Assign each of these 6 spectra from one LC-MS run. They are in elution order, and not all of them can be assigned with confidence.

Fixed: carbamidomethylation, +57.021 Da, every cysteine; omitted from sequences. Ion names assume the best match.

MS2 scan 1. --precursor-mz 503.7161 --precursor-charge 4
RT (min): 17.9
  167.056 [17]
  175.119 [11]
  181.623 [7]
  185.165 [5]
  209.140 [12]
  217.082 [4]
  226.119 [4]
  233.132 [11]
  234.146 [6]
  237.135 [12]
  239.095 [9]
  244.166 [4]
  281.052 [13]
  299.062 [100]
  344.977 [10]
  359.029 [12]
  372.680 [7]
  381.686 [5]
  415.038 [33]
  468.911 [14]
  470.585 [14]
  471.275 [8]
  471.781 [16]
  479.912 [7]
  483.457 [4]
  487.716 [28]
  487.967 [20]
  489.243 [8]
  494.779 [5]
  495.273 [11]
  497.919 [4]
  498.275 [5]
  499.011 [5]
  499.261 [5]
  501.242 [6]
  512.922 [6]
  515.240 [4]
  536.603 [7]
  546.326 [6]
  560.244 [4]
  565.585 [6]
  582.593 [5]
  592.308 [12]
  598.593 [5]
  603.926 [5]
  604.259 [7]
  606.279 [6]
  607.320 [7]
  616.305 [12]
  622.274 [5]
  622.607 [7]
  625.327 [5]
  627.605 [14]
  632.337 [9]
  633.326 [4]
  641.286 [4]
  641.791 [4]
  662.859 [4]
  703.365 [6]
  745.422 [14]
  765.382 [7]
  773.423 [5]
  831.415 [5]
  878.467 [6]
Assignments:
633.326  y5
381.686  y6²⁺ +E
565.585  y13³⁺
603.926  y14³⁺ +D
627.605  y15³⁺ +A
372.680  y6-H2O²⁺
487.716  prec-CH4SO⁴⁺
487.967  prec-CH4SO⁴⁺ isotope
604.259  y14³⁺ isotope
Proposed peptides:
#1 MADFHKEEM(ox)DEQDKDK (low, 60%)
#2 M(ox)ADFHKEEMDEQDKDK (very low, 30%)
These differ only in where the modification sits.

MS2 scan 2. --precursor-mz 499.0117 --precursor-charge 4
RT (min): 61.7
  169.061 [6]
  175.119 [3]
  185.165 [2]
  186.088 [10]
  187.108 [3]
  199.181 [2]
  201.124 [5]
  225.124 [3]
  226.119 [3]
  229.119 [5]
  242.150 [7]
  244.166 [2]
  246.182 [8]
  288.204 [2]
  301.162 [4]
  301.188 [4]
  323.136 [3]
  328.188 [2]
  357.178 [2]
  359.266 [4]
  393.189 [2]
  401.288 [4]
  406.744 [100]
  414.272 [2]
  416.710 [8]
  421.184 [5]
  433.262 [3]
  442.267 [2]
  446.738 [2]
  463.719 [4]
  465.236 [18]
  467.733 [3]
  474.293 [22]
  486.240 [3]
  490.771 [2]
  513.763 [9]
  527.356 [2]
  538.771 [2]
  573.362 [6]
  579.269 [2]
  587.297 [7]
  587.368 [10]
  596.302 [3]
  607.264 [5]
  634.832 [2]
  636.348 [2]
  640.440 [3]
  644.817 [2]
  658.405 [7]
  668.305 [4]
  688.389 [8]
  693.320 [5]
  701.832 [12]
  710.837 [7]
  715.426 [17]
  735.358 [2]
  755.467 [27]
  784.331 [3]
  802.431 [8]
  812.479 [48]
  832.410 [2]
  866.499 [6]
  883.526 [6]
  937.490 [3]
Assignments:
246.182  y2 +VK
359.266  y3 +I
474.293  y4 +D
573.362  y5 +V
688.389  y6 +D
802.431  y7 +N
596.302  b10²⁺
710.837  b12²⁺ +ND
421.184  b4-H2O
607.264  b5-H2O
735.358  b6-H2O
832.410  b7-H2O
416.710  b7-H2O²⁺
465.236  b8-H2O²⁺
513.763  b9-H2O²⁺
587.297  b10-H2O²⁺
701.832  b12-H2O²⁺
328.188  VDI internal
668.305  PPPFND internal
Proposed peptides:
#1 ETAHWKPPPFNDVDIVK (high, 90%)
PTMs: none
Molecular formula: C93H137N23O26
Probably co-isolated: ANPGAWILR (2+, m/z 499.28): y1 175.119, b2 186.088, y2 288.204, y3 401.288, y4 587.368, y5 658.405, y6 715.426, y7 812.479

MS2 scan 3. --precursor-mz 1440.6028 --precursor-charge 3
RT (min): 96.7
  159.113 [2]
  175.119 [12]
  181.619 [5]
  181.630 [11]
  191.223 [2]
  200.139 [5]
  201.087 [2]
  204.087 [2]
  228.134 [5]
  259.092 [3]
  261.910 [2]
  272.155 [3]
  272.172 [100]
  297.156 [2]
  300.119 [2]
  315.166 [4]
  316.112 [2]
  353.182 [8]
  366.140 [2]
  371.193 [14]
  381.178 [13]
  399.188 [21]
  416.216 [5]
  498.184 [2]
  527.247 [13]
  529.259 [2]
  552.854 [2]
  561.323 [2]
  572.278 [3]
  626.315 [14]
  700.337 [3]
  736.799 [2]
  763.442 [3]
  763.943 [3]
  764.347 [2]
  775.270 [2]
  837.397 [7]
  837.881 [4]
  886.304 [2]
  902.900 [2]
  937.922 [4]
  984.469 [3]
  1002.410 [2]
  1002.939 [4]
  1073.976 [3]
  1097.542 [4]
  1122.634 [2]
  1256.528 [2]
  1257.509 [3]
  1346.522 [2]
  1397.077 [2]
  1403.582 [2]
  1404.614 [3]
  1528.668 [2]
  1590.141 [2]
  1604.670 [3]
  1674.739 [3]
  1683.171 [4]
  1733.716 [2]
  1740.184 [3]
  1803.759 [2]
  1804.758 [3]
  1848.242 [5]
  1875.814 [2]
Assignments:
175.119  y1 +R
272.172  y2 +P
572.278  y5 +QGD
700.337  y6 +Q
837.397  y7 +H
984.469  y8 +F
1097.542  y9 +L
764.347  y13²⁺
1674.739  y14 +F
837.881  y14²⁺
937.922  y16²⁺ +AE
1403.582  y37³⁺
300.119  b3 +(pyro)-QTS
399.188  b4 +V
527.247  b5 +Q
626.315  b6 +V
381.178  b4-H2O
371.193  a4
200.139  VQ-CO internal
201.087  EA internal
228.134  VQ internal
259.092  EE internal
297.156  SVQ-H2O internal
315.166  SVQ internal
316.112  GEE internal
416.216  TSVQ internal
Proposed peptides:
#1 (pyro)-QTSVQVSENGEEEEEEEEEAAEAEFGEEDLFHQQGDPR (high, 90%)
PTMs: cyclisation to pyroglutamate on the N-terminus
Molecular formula: C178H259N47O79

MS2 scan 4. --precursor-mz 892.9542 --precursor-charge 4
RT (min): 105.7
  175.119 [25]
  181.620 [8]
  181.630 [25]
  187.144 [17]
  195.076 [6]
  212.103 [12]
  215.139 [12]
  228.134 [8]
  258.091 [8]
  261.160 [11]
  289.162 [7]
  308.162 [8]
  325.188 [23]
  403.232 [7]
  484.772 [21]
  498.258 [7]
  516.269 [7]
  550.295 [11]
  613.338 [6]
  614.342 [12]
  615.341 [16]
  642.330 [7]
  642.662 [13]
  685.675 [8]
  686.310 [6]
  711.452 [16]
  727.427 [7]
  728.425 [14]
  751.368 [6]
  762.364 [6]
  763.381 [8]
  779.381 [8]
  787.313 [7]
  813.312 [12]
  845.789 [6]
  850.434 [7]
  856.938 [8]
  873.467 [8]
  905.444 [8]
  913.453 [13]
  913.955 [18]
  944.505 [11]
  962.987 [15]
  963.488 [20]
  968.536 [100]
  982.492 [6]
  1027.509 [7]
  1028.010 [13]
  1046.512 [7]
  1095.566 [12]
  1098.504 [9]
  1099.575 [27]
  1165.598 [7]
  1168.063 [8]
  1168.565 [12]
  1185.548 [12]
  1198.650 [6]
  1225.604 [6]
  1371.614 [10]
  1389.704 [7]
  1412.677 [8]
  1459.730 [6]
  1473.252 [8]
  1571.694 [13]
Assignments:
175.119  y1 +R
289.162  y3 +GG
711.452  y7
968.536  y9 +PC
484.772  y9²⁺
1099.575  y10 +M
550.295  y10²⁺
1198.650  y11 +V
212.103  b2 +NP
325.188  b3 +L
751.368  b7
850.434  b8 +V
913.453  b17²⁺
962.987  b18²⁺ +V
1027.509  b19²⁺ +E
195.076  b2-NH3
308.162  b3-NH3
1389.704  b13-NH3
258.091  PC internal
913.955  b17²⁺ isotope
963.488  b18²⁺ isotope
1028.010  b19²⁺ isotope
Proposed peptides:
#1 NPLPEAEVGKLEESAFNVEETSVMPCPLLVGGR (high, 90%)
PTMs: only the fixed ones
Molecular formula: C155H250N40O52S2

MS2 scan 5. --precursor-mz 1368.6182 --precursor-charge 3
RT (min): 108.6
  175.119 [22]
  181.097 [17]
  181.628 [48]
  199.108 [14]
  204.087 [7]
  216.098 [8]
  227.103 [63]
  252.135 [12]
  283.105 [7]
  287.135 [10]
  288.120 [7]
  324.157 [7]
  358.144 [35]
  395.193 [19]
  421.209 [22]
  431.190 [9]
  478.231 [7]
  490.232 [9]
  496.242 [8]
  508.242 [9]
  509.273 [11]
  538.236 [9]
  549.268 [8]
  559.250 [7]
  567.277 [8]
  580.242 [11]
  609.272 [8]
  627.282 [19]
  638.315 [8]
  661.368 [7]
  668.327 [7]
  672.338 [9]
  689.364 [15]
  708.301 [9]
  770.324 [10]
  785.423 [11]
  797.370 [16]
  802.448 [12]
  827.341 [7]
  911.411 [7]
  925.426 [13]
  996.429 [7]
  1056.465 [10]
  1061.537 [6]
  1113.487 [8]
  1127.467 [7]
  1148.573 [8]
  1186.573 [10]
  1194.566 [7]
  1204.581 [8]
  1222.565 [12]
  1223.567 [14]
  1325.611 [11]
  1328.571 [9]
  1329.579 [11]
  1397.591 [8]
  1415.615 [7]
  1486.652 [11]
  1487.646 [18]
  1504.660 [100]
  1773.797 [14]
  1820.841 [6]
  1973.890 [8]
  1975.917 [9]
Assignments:
580.242  y6
708.301  y7 +Q
1504.660  y15
1773.797  y18 +PTA
689.364  b6
802.448  b7 +L
1204.581  b11
1973.890  b18
287.135  y3-H2O
288.120  y3-NH3
431.190  y5-H2O
1486.652  y15-H2O
1487.646  y15-NH3
559.250  b5-NH3
672.338  b6-NH3
785.423  b7-NH3
1186.573  b11-H2O
661.368  a6
252.135  GPP internal
324.157  PPE internal
358.144  MPE internal
395.193  PPAE internal
421.209  PPPE internal
496.242  PPAET internal
508.242  PPPES internal
567.277  PPAETA internal
627.282  PEMPTA internal
Proposed peptides:
#1 LYQGNLLEESGPPPESMMPEMPTAPPAETATEQMGSQSA (low, 60%)

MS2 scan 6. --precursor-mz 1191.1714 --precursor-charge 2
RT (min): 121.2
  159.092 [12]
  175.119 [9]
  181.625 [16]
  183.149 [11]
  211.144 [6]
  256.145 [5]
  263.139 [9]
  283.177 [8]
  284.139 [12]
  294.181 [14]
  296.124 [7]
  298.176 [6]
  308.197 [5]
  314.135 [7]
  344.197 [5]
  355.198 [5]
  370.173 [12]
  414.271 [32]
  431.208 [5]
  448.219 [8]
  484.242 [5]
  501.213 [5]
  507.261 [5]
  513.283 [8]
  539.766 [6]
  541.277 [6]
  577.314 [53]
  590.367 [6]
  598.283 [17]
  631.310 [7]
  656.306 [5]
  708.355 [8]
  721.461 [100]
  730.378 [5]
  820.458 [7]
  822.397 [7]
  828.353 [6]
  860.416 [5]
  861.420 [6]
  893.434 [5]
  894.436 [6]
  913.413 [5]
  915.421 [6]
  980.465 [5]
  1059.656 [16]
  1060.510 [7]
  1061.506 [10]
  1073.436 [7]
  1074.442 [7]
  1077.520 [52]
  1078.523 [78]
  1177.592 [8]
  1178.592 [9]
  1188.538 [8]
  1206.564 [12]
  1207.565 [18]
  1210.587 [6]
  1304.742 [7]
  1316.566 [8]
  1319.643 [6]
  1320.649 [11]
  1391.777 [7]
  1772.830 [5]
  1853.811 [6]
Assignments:
414.271  y4
721.461  y7 +PPL
1059.656  y11
1304.742  y14 +GGM
1391.777  y15 +S
820.458  b8
283.177  PGK internal
308.197  LPP internal
370.173  GPNT internal
590.367  PPLPGK internal
Proposed peptides:
#1 (pyro)-QILLGPNTGLSGGMPGALPPLPGKI (high, 90%)
PTMs: cyclisation to pyroglutamate on the N-terminus
Molecular formula: C109H181N27O30S

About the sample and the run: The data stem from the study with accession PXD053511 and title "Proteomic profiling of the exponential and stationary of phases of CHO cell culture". The material is from Cricetulus griseus. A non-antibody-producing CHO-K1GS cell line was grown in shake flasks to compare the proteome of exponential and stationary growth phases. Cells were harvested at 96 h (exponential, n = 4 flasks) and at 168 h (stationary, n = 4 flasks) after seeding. Conditions of this sample: strain: CHO-K1GS (non-antibody producing); material: cell pellet; medium: CD FortiCHO with 4 mM L-glutamine; treatment: cycloheximide before harvest; dose: 100 µg/ml for 5 min; time: 96 h (exponential phase). Enzyme: trypsin. The fragmentation method was HCD, and the measurements were made on Orbitrap Eclipse.